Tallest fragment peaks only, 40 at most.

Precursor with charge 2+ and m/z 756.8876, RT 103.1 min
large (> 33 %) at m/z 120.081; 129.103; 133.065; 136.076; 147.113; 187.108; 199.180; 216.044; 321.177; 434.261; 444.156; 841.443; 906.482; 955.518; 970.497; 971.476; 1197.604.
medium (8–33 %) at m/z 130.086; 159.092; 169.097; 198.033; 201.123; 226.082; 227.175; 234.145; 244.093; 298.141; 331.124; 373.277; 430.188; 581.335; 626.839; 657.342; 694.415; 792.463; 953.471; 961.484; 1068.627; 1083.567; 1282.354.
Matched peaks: y1 +K = 147.11, y2 +S = 234.15, y3 +S = 321.18, y4 +L = 434.26, y5 +F = 581.34, y6 +L = 694.42, y7 +M(+15.99) = 841.44, y8 +E = 970.50, y9 +L = 1083.57, y10 +N = 1197.60, b2 +VS = 187.11, b4 +EN = 430.19, y1-H2O = 129.10, y1-NH3 = 130.09, y8-NH3 = 953.47, b2-H2O = 169.10, b3-H2O = 298.14, int LS = 201.12, int EN-H2O = 226.08, int EN = 244.09, int SEN = 331.12, Imm-F = 120.08
Match: VSENLEM(+15.99)LFLSSK (near certain, 99%)
Mods: oxidation on M7
Molecular formula: C66H109N15O23S
Calculated mass: 1511.7541 Da
Share of listed intensity explained: 55%
Bonds covered: 11 of 12
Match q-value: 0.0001
From protein: ATP-dependent RNA helicase DBP10 (DBP10, Q12389)
Order not fixed by the main ion series: V1-S2

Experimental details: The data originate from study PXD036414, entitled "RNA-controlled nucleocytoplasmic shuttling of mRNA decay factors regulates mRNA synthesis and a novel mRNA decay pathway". Sample from Saccharomyces cerevisiae. Experimental condition: treatment: anti-FLAG pull-down (bait Xrn1-FLAG); extract: SDS-PAGE in-gel tryptic digest. Protease used: trypsin. Instrument: Q Exactive; fragmentation: HCD.